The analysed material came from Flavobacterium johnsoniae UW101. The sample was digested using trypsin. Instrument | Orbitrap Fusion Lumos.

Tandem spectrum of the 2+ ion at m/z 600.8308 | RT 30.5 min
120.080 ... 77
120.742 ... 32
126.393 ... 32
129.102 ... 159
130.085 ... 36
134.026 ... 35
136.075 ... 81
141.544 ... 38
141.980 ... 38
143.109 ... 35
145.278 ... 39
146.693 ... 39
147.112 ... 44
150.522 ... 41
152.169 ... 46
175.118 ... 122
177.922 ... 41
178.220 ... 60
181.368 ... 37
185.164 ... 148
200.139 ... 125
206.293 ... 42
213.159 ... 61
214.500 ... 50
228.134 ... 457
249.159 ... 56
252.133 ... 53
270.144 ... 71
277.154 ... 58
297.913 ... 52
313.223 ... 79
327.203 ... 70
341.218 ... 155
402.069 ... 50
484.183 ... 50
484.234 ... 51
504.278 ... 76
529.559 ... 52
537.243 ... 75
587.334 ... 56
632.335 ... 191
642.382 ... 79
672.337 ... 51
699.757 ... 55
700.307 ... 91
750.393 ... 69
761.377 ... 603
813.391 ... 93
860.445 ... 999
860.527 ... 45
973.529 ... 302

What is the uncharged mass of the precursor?
It is 1199.647 Da, since (m/z − 1.00728) × 2 gives that value.

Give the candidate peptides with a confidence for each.
GGIIVEQETVR
Match confidence: very strong, 99%

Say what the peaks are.
y1 175.118 | y4 504.278 | y5 632.335 | y6 761.377 | y7 860.445 | y8 973.529 | b3 228.134 | b4 341.218 | a3 200.139 | a4 313.223 | internal IV-CO 185.164 | internal IV 213.159

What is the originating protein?
Peptidoglycan glycosyltransferase (Fjoh_1805, A5FIX8), residues 155 to 165.

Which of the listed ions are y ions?
y1, y4, y5, y6, y7 and y8.